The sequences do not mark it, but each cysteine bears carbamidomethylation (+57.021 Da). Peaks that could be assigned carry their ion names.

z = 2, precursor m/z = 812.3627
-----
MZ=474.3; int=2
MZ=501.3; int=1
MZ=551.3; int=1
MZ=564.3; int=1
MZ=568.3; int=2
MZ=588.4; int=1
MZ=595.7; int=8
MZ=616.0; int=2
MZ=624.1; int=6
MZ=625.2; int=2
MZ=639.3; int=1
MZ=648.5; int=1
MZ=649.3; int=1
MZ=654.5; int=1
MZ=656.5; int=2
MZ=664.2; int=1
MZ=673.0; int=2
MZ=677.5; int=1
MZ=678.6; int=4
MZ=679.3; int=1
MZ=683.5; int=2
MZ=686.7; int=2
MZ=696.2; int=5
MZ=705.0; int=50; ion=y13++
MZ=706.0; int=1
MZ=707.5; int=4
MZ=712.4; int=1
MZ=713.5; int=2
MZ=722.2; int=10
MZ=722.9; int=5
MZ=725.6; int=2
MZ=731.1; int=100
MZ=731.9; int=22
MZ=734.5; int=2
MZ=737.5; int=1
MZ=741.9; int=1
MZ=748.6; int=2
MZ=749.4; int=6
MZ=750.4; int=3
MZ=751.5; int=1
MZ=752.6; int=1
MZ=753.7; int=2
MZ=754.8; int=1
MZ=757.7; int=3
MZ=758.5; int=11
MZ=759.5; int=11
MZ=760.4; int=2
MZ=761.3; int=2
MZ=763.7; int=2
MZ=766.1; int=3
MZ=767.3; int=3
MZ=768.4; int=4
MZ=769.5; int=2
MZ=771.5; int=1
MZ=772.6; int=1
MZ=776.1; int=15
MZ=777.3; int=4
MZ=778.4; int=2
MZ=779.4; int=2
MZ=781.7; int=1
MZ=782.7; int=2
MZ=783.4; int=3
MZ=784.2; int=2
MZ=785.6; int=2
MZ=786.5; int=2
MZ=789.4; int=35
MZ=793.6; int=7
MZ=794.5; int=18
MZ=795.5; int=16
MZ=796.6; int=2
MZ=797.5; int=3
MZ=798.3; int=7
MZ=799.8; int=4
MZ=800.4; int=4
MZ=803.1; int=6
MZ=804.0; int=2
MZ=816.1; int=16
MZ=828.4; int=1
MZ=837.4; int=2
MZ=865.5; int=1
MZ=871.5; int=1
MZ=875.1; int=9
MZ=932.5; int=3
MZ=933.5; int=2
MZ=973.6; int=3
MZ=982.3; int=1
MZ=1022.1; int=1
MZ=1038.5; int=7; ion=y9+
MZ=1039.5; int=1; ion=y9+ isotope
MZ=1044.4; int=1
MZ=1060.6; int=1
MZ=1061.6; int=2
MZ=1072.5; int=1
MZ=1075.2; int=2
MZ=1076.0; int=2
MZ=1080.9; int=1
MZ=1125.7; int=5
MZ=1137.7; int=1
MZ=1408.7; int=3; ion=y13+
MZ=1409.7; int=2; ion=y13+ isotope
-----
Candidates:
* SQPSSVSENM[Oxidation]AQQSK, 80%
* something unlisted, 20%
Measured neutral mass: 1622.711 Da

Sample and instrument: The sample material stems from Magallana gigas. Sample conditions: material: gill mitochondria; extract: phosphoprotein-enriched mitochondrial proteins. The peptides result from digestion with trypsin. Fragment m/z values are accurate only to about 0.5.